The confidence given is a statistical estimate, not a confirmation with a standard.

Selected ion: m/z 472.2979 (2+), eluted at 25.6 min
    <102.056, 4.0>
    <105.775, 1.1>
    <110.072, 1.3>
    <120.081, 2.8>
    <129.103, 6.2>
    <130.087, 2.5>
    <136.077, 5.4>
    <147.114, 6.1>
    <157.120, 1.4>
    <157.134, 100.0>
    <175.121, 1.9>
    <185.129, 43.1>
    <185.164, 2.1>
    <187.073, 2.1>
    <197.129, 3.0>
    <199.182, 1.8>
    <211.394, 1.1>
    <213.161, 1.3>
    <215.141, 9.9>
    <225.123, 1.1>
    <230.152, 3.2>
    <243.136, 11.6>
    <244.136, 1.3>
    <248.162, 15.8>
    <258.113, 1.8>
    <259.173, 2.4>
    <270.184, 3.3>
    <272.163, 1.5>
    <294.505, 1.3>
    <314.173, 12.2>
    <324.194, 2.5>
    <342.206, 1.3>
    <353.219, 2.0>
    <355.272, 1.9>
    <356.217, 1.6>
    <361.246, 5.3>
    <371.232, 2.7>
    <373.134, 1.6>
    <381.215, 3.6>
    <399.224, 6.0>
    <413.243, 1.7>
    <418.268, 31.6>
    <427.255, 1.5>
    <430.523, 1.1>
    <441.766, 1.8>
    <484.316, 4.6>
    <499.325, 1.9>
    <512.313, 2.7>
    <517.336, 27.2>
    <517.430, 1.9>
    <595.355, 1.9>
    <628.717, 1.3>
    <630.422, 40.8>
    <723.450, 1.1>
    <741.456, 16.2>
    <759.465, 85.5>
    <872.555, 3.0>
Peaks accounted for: 147.114 = y1; 248.162 = y2; 361.246 = y3; 418.268 = y4; 517.336 = y5; 259.173 = y5++; 630.422 = y6; 759.465 = y7; 872.555 = y8; 185.129 = b2; 314.173 = b3; 427.255 = b4; 129.103 = y1-H2O; 130.087 = y1-NH3; 230.152 = y2-H2O; 499.325 = y5-H2O; 741.456 = y7-H2O; 371.232 = y7-H2O++; 157.134 = a2; 185.164 = internal LV-CO; 197.129 = internal LT-H2O; 213.161 = internal LV; 215.141 = internal LT; 225.123 = internal LE-H2O; 243.136 = internal LE; 270.184 = internal LVG; 272.163 = internal GLT; 324.194 = internal ELV-H2O; 342.206 = internal ELV; 356.217 = internal LEL; 399.224 = internal ELVG; 102.056 = imm(E)
Call: ALELVGLTK 0.99
Mods: none
Molecular formula: C43H78N10O13
Calculated mass: 942.5750 Da
Error: +6.6 ppm
Matched intensity: 90%
From protein: Cell division ATP-binding protein FtsE (ftsE, A0A8S0WDZ0)
Location: 121-129
Observed mass: 942.581 Da
Order taken from the database: none

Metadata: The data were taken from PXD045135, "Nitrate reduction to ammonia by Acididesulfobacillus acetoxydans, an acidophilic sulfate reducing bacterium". Derived from Acididesulfobacillus acetoxydans. The sample: strain: DSM 29876; material: cells; medium: anoxic basal medium with glycerol and yeast extract; time: mid-exponential phase; treatment: nitrate as electron acceptor (20 mM nitrate). Protein cleavage by trypsin. Fragmentation by HCD; spectra measured on Orbitrap Exploris 480.